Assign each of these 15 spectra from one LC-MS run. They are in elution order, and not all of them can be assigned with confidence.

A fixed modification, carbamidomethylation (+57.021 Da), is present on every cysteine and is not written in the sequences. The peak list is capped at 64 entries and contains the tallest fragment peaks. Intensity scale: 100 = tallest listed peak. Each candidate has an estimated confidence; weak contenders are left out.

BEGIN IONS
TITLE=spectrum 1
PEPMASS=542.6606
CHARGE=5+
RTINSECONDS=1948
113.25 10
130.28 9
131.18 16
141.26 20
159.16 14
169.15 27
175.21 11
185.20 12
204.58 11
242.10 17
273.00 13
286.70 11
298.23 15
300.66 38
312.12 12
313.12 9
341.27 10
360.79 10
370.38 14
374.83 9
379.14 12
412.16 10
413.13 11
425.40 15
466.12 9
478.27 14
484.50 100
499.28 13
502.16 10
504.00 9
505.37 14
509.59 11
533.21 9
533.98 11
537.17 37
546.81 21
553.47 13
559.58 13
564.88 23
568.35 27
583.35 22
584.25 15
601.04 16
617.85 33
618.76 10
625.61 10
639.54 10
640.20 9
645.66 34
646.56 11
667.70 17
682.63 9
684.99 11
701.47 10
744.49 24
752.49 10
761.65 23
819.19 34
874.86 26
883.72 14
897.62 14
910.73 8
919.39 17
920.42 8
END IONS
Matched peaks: y(1) at 175.21, y(2) at 312.12, y(3) at 425.40, y(4) at 553.47, y(7) at 897.62, y(10)++ at 617.85, y(13)++ at 761.65, y(14)++ at 819.19, y(15)++ at 883.72, y(17)+++ at 645.66, b(2) at 159.16, b(11)++ at 537.17, a(2) at 131.18
Possible sequences:
1) GTPASCTTPAEN[+0.9840]GMVVHTQTDKLHR: probable
Chemical formula: C111H181N35O40S2
Monoisotopic mass: 2708.2646 Da
Error: +0.7 ppm
From protein: Formate dehydrogenase subunit alpha (BK022_05315, A0A1S1P3A3)
Taxon: Methylorubrum extorquens
Residues the ladder does not order: G1-T2, P3-T8, P9-A10, G13-V15, V16-T18, Q19-D21

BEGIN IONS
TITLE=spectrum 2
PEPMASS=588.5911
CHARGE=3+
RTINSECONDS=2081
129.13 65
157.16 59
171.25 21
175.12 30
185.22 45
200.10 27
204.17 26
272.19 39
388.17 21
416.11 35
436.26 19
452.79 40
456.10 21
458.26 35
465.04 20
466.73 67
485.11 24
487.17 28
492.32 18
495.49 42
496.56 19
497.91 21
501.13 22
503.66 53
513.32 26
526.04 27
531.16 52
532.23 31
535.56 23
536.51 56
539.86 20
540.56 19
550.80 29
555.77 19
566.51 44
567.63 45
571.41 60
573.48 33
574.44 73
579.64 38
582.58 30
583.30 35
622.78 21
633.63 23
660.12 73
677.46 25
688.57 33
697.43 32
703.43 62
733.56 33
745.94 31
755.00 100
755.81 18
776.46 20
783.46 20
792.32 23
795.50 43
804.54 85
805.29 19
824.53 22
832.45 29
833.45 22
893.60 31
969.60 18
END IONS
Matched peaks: y(1) at 175.12, y(7) at 703.43, y(8) at 832.45, y(9) at 969.60, y(9)++ at 485.11, y(11)++ at 571.41, y(13)++ at 697.43, y(14)++ at 755.00, y(14)+++ at 503.66, y(15)++ at 804.54, b(1) at 157.16, b(8)++ at 466.73, y(5)-H2O at 513.32, b(10)-H2O++ at 550.80, a(1) at 129.13, y(5) or b(9)++ at 531.16, b(15)++ or b(7) at 795.50
Possible sequences:
1) [+43.0058]-IVDHDGDHEGDGGIER: probable
Chemical formula: C70H106N24O30
Monoisotopic mass: 1762.7507 Da
Error: +0.5 ppm
Residues the ladder does not order: H4-D5, G6-D7, G10-E15

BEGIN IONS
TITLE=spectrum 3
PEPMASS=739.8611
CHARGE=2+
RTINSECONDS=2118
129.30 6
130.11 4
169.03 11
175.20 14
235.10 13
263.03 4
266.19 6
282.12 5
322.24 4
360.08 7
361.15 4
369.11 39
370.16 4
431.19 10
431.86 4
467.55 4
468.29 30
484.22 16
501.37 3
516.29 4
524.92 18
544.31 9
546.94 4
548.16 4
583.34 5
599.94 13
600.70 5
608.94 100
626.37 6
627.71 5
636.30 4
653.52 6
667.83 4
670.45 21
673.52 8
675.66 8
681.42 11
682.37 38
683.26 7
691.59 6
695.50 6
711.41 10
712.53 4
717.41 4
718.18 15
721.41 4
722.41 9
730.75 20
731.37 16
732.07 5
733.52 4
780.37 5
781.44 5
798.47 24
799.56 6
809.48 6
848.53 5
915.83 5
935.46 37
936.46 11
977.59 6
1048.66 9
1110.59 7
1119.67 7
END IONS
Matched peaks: y(1) at 175.20, y(3) at 369.11, y(4) at 484.22, y(5) at 583.34, y(6) at 670.45, y(7) at 798.47, y(8) at 935.46, y(8)++ at 468.29, y(9) at 1048.66, y(9)++ at 524.92, y(10) at 1119.67, y(11)++ at 608.94, y(12)++ at 682.37, b(2) at 263.03, b(3) at 360.08, b(4) at 431.19, b(5) at 544.31, b(6) at 681.42, b(7) at 809.48, b(10) at 1110.59, y(7)-H2O at 780.37, y(11)-H2O++ at 599.94, b(9)-H2O at 977.59, a(2) at 235.10, a(5) at 516.29, p-H2O++ at 730.75, y(3) isotope at 370.16, y(7) isotope at 799.56, y(8) isotope at 936.46
Possible sequences:
1) DFPALHQSVN[+0.9840]GHR: confident
Chemical formula: C64H95N21O20
Monoisotopic mass: 1477.7062 Da
Error: +1.0 ppm
Residues the ladder does not order: G11-H12

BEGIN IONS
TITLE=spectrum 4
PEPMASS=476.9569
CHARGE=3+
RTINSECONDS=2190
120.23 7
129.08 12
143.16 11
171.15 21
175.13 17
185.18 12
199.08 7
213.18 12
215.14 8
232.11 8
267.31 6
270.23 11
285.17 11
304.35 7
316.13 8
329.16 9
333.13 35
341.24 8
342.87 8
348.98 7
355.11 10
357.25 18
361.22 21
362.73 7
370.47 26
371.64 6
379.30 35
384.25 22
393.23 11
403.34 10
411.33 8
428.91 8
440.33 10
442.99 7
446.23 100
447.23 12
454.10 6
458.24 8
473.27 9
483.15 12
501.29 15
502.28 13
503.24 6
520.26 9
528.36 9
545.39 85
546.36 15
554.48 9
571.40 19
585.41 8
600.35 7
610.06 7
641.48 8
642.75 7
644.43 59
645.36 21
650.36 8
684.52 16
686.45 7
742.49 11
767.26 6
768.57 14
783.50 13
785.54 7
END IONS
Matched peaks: y(1) at 175.13, y(2) at 232.11, y(3) at 333.13, y(4) at 446.23, y(5) at 545.39, y(6) at 644.43, b(2) at 285.17, b(2)++ at 143.16, b(5) at 585.41, b(6) at 686.45, b(7) at 785.54, b(7)++ at 393.23, b(8)++ at 442.99, y(2)-NH3 at 215.14, y(3)-NH3 at 316.13, y(5)-NH3 at 528.36, b(7)-H2O++ at 384.25, a(1) at 129.08, y(4) isotope at 447.23, y(5) isotope at 546.36, y(6) isotope at 645.36
Possible sequences:
1) [+43.0058]-IKKGDTVVVLTGR: possible
2) IK[+43.0058]KGDTVVVLTGR: unlikely
Too few site-determining ions to place the modification firmly.

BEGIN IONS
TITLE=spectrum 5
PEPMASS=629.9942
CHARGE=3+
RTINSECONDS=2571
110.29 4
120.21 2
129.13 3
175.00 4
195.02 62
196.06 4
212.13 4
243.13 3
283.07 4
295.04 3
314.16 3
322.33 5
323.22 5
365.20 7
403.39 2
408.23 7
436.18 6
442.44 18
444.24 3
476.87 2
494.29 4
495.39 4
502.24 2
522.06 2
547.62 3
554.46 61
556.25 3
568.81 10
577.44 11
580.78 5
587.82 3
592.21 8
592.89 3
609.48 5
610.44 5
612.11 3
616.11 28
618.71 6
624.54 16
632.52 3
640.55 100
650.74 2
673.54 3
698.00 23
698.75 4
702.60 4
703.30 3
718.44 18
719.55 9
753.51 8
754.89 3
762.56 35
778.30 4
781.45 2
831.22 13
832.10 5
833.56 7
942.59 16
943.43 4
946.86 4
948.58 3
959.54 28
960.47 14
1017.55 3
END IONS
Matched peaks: y(1) at 175.00, y(4) at 444.24, y(8)++ at 442.44, y(12)++ at 640.55, y(13)++ at 698.00, y(14)++ at 762.56, y(15)++ at 831.22, y(15)+++ at 554.46, b(3) at 365.20, y(14)-H2O++ at 753.51
Possible sequences:
1) [+43.0058]-ALHEDPAVESPVRPATR: likely

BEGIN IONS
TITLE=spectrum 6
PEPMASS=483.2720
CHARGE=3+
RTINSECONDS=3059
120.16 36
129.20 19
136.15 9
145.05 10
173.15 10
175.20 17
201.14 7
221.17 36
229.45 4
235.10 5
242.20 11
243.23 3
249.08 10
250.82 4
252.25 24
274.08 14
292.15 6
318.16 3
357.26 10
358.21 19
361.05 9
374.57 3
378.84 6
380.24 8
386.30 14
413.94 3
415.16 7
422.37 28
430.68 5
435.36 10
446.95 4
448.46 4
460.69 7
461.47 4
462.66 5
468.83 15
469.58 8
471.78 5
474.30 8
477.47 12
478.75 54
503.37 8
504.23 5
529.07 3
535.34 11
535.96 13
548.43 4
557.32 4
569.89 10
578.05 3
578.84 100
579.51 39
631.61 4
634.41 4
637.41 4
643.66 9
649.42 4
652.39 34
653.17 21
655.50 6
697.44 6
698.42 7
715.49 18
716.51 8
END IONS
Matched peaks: y(1) at 175.20, y(4) at 503.37, y(4)++ at 252.25, y(6) at 715.49, y(7)++ at 422.37, y(8)++ at 478.75, y(9)++ at 535.34, y(10)++ at 578.84, y(11)++ at 652.39, b(1) at 145.05, b(2) at 292.15, b(11)++ at 637.41, b(2)-H2O at 274.08, b(4)-H2O at 474.30, y(6)++ or b(6)-H2O++ at 358.21, p-H2O+++ at 477.47, imm F at 120.16
Possible sequences:
1) [+43.0058]-TFSILKPDATRR: probable
Chemical formula: C63H106N20O19
Monoisotopic mass: 1446.7943 Da
Error: -0.1 ppm
From protein: Nucleoside diphosphate kinase (ndk, A9W4A4)
Taxon: Methylorubrum extorquens
Residues the ladder does not order: P7-D8, A9-R11

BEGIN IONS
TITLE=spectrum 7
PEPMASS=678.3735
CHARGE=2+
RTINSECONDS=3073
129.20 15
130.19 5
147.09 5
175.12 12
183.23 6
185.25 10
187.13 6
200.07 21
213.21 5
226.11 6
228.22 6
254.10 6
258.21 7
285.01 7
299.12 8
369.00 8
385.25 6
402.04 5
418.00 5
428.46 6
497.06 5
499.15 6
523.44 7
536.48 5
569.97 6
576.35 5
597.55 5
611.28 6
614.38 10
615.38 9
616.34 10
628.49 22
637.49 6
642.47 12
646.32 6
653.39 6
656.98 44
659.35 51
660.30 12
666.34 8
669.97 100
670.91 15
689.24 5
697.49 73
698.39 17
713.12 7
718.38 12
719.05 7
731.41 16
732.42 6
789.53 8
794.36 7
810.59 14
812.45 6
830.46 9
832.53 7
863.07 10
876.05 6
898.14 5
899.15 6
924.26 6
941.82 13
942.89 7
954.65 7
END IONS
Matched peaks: y(1) at 175.12, y(6) at 697.49, y(7) at 812.45, b(1) at 200.07, b(6) at 659.35, b(9) at 954.65, y(3)-NH3 at 385.25, b(6) isotope at 660.30, y(6) isotope at 698.39
Possible sequences:
1) [+43.0058]-RLSSGDPVVNLR: likely

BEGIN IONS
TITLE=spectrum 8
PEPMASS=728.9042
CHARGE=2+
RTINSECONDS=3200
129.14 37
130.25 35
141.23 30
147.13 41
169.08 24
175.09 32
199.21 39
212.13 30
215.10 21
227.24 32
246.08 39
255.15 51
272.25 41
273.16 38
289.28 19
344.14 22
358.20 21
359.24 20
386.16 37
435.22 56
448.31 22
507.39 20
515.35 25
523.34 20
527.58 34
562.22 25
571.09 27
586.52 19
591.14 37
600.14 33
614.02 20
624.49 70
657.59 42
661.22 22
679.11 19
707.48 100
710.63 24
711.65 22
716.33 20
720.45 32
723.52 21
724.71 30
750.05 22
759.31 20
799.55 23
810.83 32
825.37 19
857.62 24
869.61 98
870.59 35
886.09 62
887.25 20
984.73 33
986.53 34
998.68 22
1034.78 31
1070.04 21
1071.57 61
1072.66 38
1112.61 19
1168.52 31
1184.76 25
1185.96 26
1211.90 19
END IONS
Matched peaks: y(1) at 147.13, y(2) at 246.08, y(8) at 869.61, y(8)++ at 435.22, y(9) at 984.73, y(10) at 1071.57, y(11) at 1184.76, b(3) at 386.16, b(10) at 1112.61, y(1)-H2O at 129.14, b(2)-H2O at 255.15, b(5)-NH3 at 571.09, a(3) at 358.20, y(8) isotope at 870.59, y(10) isotope at 1072.66
Possible sequences:
1) [+43.0058]-TQLSDPKADLVVK: probable
Chemical formula: C63H109N17O22
Monoisotopic mass: 1455.7933 Da
Error: +0.4 ppm
From protein: Cytochrome c oxidase subunit 2 (Mchl_3587, B7KVJ9)
Taxon: Methylorubrum extorquens
Residues the ladder does not order: T1-Q2, P6-L10

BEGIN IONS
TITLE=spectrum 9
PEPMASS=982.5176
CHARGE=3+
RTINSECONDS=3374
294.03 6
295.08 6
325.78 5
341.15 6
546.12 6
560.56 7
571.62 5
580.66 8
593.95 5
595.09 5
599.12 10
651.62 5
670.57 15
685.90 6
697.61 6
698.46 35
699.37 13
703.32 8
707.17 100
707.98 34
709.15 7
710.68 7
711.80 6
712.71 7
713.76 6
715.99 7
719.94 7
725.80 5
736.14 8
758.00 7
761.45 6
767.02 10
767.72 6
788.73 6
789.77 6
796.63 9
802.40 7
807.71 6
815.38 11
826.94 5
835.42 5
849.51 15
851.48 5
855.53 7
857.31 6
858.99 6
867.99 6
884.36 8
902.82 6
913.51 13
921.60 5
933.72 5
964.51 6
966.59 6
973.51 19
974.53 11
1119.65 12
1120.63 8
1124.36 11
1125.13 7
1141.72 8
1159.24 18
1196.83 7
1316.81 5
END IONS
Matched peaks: -
Possible sequences: unassigned

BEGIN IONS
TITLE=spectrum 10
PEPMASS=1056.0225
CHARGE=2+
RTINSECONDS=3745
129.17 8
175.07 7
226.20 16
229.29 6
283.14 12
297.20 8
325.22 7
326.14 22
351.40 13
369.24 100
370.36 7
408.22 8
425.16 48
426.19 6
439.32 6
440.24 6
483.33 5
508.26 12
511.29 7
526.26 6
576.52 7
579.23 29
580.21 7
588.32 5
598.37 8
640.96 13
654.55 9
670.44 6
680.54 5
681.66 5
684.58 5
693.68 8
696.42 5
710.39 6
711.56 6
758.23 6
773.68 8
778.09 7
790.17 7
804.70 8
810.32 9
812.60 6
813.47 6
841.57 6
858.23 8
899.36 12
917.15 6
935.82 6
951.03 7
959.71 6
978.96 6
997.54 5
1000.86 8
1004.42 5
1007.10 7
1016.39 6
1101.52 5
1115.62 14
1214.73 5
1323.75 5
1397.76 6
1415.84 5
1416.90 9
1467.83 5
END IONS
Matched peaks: y(1) at 175.07, y(3) at 369.24, y(4) at 440.24, y(5) at 511.29, y(8) at 812.60, y(9) at 899.36, y(11) at 1115.62, y(12) at 1214.73, y(14) at 1415.84, b(3) at 326.14, b(4) at 425.16, b(5) at 526.26, b(7) at 696.42, b(8) at 810.32, y(3)-H2O at 351.40, y(14)-H2O at 1397.76, b(4)-NH3 at 408.22, b(5)-H2O at 508.26, b(6)-H2O at 579.23, y(3) isotope at 370.36, b(4) isotope at 426.19
Possible sequences:
1) [+43.0058]-GPQVTAVNSVDTSTAEAAPPR: probable
Chemical formula: C87H143N27O34
Monoisotopic mass: 2110.0291 Da
Error: +0.6 ppm
Residues the ladder does not order: G1-Q3, A6-V7, D11-T12, T14-E16

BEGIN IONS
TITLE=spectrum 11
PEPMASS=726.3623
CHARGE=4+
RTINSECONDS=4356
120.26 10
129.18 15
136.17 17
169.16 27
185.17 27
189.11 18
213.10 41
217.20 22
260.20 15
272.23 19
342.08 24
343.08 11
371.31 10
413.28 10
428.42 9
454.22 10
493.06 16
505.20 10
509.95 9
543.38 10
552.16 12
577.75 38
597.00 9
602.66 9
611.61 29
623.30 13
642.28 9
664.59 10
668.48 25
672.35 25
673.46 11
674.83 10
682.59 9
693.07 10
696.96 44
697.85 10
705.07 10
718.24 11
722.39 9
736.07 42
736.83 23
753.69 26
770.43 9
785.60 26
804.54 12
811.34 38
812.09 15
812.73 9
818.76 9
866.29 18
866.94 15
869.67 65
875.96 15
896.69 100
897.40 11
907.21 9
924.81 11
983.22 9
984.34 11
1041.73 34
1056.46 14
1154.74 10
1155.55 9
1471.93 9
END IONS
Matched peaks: y(2) at 260.20, y(11)++ at 668.48, y(12)++ at 696.96, y(13)++ at 753.69, y(14)++ at 811.34, y(16)++ at 924.81, y(18)++ at 1041.73, b(2) at 217.20, b(8) at 984.34, b(8)++ at 493.06, b(10) at 1154.74, b(10)++ at 577.75, y(1)-H2O at 129.18, y(3)-H2O at 371.31, a(2) at 189.11, imm F at 120.26, imm Y at 136.17
Possible sequences:
1) SEGYIRDYAVQDLGN[+0.9840]GRTEFQIELK: possible
2) SEGYIRDYAVQDLGNGRTEFQ[+0.9840]IELK: unlikely
Too few site-determining ions to place the modification firmly.
From protein: Small ribosomal subunit protein uS8 (rpsH, A0A1S1PAI5)
Taxon: Methylorubrum extorquens

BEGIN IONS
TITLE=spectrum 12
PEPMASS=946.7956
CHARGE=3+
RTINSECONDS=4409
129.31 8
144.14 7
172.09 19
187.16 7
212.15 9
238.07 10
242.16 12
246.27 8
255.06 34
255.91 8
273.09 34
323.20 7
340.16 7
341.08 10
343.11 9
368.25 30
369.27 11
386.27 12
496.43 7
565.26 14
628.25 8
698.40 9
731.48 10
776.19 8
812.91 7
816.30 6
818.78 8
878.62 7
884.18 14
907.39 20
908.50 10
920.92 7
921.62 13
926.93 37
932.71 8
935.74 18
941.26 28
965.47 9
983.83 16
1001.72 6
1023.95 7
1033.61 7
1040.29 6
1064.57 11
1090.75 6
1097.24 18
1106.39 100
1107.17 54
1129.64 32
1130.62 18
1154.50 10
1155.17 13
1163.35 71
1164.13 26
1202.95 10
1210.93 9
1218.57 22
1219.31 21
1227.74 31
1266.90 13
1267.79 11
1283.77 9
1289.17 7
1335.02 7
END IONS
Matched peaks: y(2) at 246.27, y(11) at 1129.64, y(17)++ at 907.39, y(20)++ at 1106.39, y(21)++ at 1163.35, y(22)+++ at 818.78, y(23)++ at 1283.77, b(1) at 172.09, b(2) at 273.09, b(3) at 386.27, b(5) at 628.25, y(20)-H2O++ at 1097.24, b(2)-H2O at 255.06, b(3)-H2O at 368.25, b(4)-H2O at 496.43, a(1) at 144.14, y(22)-NH3++ or y(22)-H2O++ at 1218.57, b(3)-H2O isotope at 369.27, y(11) isotope at 1130.62
Possible sequences:
1) [+43.0058]-QTLQNPWDAFAEKHPVGSEVEGEVK: possible

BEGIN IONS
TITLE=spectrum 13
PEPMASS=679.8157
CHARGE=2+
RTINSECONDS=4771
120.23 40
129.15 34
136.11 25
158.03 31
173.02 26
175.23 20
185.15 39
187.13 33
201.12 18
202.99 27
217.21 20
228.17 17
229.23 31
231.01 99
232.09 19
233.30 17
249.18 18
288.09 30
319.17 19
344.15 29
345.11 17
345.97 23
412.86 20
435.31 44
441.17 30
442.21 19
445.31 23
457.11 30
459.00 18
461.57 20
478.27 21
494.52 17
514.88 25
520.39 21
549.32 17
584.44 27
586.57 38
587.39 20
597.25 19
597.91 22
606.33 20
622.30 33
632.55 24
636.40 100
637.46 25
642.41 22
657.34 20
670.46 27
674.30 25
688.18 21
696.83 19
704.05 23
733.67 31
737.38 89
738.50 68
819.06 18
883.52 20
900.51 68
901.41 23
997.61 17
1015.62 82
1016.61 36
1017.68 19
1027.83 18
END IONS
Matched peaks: y(1) at 175.23, y(2) at 288.09, y(3) at 435.31, y(4) at 549.32, y(5) at 636.40, y(6) at 737.38, y(7) at 900.51, y(8) at 1015.62, b(2) at 231.01, b(3) at 344.15, b(5) at 622.30, b(4)-H2O at 441.17, imm F at 120.23, imm Y at 136.11, y(5) isotope at 637.46, y(7) isotope at 901.41, y(8) isotope at 1016.61
Possible sequences:
1) N[+0.9840]DLDYTSNFLR: confident
Chemical formula: C59H87N15O22
Monoisotopic mass: 1357.6150 Da
Error: +1.4 ppm
From protein: Citrate synthase (gltA, A0A1S1NWJ6)
Taxon: Methylorubrum extorquens
Residues the ladder does not order: N1-D2

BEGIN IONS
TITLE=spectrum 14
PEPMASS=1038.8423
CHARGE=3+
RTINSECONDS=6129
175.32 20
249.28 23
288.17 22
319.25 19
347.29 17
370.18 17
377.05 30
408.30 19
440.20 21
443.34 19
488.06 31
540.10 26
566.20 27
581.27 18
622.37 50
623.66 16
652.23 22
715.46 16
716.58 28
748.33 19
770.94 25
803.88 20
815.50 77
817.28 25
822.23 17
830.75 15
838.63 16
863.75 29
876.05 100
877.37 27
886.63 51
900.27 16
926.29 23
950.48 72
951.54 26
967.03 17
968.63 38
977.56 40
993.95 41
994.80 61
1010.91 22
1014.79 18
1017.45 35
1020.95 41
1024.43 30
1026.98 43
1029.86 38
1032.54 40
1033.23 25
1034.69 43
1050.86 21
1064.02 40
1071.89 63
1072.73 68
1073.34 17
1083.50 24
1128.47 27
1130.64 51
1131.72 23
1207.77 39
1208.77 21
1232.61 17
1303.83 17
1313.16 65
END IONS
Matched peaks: y(2) at 288.17, y(6) at 716.58, y(7) at 815.50, y(7)++ at 408.30, y(10) at 1130.64, y(11)++ at 622.37, y(19)++ at 1029.86, y(20)++ at 1073.34, b(5) at 440.20, b(18)-H2O++ at 877.37, y(1) or b(2) at 175.32, y(8) or b(18)++ at 886.63, p-H2O+++ at 1032.54, y(10) isotope at 1131.72
Possible sequences:
1) SSGHAPSFTPSLEGDDDAVLPFAVEALDLR with an M+1 precursor: probable
Chemical formula: C137H209N35O48
Monoisotopic mass: 3112.4989 Da
From protein: Hsp33 family molecular chaperone (BK022_00675, A0A1S1P5E0)
Taxon: Methylorubrum extorquens
Residues the ladder does not order: S1-A5, P6-P10, L12-V19, P21-A23, E25-D28, L29-R30

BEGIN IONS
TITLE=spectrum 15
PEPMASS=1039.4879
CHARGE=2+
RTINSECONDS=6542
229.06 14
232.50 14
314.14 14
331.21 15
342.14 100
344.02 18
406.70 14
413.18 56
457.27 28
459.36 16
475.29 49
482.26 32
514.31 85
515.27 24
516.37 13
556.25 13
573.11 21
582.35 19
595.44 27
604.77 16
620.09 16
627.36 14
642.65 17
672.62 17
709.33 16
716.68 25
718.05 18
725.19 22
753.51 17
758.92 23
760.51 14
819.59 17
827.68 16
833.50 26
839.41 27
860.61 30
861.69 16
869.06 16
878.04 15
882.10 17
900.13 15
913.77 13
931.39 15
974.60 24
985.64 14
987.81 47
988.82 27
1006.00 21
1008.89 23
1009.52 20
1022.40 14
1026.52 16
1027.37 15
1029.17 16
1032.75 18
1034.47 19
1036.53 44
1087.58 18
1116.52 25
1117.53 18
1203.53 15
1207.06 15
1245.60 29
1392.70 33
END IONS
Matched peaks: y(3) at 475.29, y(9) at 1116.52, y(10) at 1245.60, y(11) at 1392.70, y(12)++ at 753.51, y(14)++ at 869.06, b(2) at 229.06, b(3) at 342.14, b(4) at 413.18, b(5) at 573.11, y(3)-H2O at 457.27, a(3) at 314.14, y(4)-H2O or b(5)-NH3 at 556.25, b(7) or y(13)++ at 833.50, y(9) isotope at 1117.53
Possible sequences:
1) [+27.9949]-EALACLFEEGLENVYHR: probable
Chemical formula: C91H136N24O30S
Monoisotopic mass: 2076.9575 Da
Error: +1.8 ppm
Residues the ladder does not order: E1-A2, E9-V14, Y15-R17

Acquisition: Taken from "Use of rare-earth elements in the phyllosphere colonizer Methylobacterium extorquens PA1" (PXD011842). Organism(s): Methylorubrum extorquens PA1. Protein digestion was performed with trypsin. Setup: Orbitrap Fusion, HCD. Fragment masses are of low resolution, good to about 0.5 m/z.